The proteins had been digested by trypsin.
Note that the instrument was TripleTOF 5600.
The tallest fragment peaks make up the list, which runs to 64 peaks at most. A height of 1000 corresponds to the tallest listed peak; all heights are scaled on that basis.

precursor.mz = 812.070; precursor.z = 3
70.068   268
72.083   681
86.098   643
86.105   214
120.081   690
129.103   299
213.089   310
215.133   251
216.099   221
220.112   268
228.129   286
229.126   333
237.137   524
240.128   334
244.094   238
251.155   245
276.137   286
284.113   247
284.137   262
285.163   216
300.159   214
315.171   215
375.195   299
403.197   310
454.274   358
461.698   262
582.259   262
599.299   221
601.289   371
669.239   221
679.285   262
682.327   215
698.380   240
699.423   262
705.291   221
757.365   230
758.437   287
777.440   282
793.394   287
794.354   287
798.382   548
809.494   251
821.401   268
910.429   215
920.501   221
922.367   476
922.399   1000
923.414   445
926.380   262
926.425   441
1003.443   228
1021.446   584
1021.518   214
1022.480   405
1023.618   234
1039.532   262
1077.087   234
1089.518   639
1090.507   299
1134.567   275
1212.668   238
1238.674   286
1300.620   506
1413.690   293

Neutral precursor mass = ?
That works out to 2433.188 Da: (m/z − 1.00728) × 3.

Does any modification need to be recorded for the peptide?
No modification to report.

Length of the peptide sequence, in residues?
21 amino acid residues.

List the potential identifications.
VHQENANEVINFLQNDDHIGK
ID confidence: 99%

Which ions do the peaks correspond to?
imm(V)	72.08
imm(L/I)	86.10
imm(F)	120.08
y1-H2O	129.10
internal-EN-CO	216.10
internal-IN	228.13
b2	237.14
internal-EN	244.09
y5++	285.16
internal-INF	375.20
y4	454.27
b8++	461.70
b6	679.29
y12-H2O++	698.38
y7	798.38
y14++	821.40
b8	922.40
b8 13C	923.41
y8	926.43
b9-H2O	1003.44
b9	1021.45
y9-H2O	1021.52
y9-NH3	1022.48
y9	1039.53
y19-H2O++	1090.51
b10	1134.57
y11	1300.62
y12	1413.69

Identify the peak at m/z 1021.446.
m/z 1021.446 represents b9, namely the first 9 residues (VHQENANEV), charge 1+.

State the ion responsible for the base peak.
Ion: b8. m/z: 922.399. Corresponds to the first 8 residues (VHQENANE), charge 1+.